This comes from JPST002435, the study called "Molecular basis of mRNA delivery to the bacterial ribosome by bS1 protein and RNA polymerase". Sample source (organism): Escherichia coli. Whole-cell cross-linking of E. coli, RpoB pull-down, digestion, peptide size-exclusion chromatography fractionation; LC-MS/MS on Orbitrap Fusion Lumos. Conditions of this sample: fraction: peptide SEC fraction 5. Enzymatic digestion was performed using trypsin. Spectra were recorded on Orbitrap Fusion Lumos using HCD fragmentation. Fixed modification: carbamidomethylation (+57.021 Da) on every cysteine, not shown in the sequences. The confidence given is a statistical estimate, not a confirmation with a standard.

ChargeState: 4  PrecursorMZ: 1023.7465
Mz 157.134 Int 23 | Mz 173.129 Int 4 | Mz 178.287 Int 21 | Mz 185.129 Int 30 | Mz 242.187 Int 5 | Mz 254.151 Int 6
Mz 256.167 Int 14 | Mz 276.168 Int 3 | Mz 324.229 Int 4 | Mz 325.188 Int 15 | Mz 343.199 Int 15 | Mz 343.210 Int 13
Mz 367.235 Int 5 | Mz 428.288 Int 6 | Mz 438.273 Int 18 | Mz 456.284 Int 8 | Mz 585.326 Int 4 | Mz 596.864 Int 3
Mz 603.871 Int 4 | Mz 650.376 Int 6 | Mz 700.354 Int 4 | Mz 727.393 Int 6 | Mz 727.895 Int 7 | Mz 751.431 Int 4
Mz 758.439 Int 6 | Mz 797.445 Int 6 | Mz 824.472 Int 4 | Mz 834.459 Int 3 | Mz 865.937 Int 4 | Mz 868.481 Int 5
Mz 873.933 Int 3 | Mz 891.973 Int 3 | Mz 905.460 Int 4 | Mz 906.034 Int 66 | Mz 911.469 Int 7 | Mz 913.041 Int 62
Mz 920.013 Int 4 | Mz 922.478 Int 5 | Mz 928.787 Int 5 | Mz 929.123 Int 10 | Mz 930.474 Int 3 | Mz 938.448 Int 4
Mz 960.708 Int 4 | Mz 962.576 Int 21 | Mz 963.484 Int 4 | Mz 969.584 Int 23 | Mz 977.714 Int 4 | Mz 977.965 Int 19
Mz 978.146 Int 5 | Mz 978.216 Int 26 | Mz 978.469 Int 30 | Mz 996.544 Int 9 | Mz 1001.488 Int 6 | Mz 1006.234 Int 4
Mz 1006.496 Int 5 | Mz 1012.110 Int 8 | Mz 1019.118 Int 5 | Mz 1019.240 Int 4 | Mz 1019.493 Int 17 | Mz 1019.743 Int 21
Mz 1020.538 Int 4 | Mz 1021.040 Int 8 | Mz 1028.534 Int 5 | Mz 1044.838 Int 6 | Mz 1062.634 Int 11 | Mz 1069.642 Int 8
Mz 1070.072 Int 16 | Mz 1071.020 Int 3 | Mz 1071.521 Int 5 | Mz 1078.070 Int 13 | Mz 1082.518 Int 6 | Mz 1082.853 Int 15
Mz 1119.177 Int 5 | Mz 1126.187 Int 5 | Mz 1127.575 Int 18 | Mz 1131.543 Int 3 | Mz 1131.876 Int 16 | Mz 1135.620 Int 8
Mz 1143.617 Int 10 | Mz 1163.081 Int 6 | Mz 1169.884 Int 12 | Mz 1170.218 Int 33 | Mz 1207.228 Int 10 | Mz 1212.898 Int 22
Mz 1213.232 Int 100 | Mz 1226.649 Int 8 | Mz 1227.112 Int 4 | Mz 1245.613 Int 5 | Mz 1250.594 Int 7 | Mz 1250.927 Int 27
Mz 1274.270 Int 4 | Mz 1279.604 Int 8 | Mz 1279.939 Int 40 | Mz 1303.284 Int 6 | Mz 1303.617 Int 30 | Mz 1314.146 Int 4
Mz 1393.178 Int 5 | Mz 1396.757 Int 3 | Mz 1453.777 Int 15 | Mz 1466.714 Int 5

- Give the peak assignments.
  343.210 [y3 +PAR], 650.376 [y6 +GHL], 797.445 [y7 +F], 868.481 [y8 +A], 996.544 [y9 +Q], 1127.575 [y10 +M], 1226.649 [y11 +V], 1396.757 [y13 +GL], 1453.777 [y14 +G], 727.393 [y14(2+)], 834.459 [y16(2+) +TI], 891.973 [y17(2+) +D], 928.787 [y26(3+)], 1001.488 [y28(3+) +AF], 1082.518 [y30(3+) +NE], 1131.543 [y31(3+) +F], 1169.884 [y32(3+) +D], 1279.604 [y35(3+) +SIE], 1303.284 [y36(3+) +A], 977.714 [y36(4+)], 185.129 [b2 +AL], 256.167 [b3 +A], 343.199 [b4 +S], 456.284 [b5 +I], 585.326 [b6 +E], 700.354 [b7 +D], 1212.898 [b34(3+)], 1250.594 [b35(3+) +L], 325.188 [b4-H2O], 438.273 [b5-H2O], 157.134 [a2], 428.288 [a5], 1019.240 [prec-H2O(4+)], 1019.493 [prec-NH3(4+)], 727.895 [y14(2+) 13C], 929.123 [y26(3+) 13C], 1019.743 [prec-NH3(4+) 13C], 1082.853 [y30(3+) 13C], 1170.218 [y32(3+) 13C], 1250.927 [b35(3+) 13C]

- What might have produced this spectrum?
  ALASIEDFNEAFGTHFSDEEVDTIGGLVMQAFGHLPAR
Certainty: 99%
Not ruled out: none close